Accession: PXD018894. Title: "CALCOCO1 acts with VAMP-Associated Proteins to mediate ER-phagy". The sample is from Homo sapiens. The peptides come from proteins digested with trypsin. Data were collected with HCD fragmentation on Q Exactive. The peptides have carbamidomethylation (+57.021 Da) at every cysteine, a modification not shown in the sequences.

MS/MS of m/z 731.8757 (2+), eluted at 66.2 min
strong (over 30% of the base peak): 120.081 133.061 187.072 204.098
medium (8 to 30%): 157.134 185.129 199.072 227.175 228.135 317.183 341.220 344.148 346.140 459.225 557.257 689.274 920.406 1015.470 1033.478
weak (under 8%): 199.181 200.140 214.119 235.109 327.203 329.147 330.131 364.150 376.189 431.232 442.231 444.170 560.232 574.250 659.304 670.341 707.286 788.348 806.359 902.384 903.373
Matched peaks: 133.061: y1 +N | 204.098: y2 +A | 317.183: y3 +L | 364.150: b3 +ESF | 707.286: b6 +LDD | 806.359: b7 +V | 920.406: b8 +N | 1033.478: b9 +L | 187.072: y2-NH3 | 199.072: b2-H2O | 346.140: b3-H2O | 459.225: b4-H2O | 574.250: b5-H2O | 689.274: b6-H2O | 788.348: b7-H2O | 902.384: b8-H2O | 903.373: b8-NH3 | 1015.470: b9-H2O | 157.134: int. LA-CO | 185.129: int. LA | 199.181: int. LI-CO | 200.140: int. NL-CO | 214.119: int. VN | 227.175: int. LI | 228.135: int. NL | 235.109: int. SF | 327.203: int. VNL | 329.147: int. DVN | 330.131: int. DDV | 341.220: int. NLI | 344.148: int. LDD | 376.189: int. FLD | 442.231: int. DVNL | 120.081: imm(F)
Suggested sequence: ESFLDDVNLILAN
Confidence in the match: high, 99%
Intensity explained: 92%
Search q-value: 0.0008
Peptide ends: one end was not made by the enzyme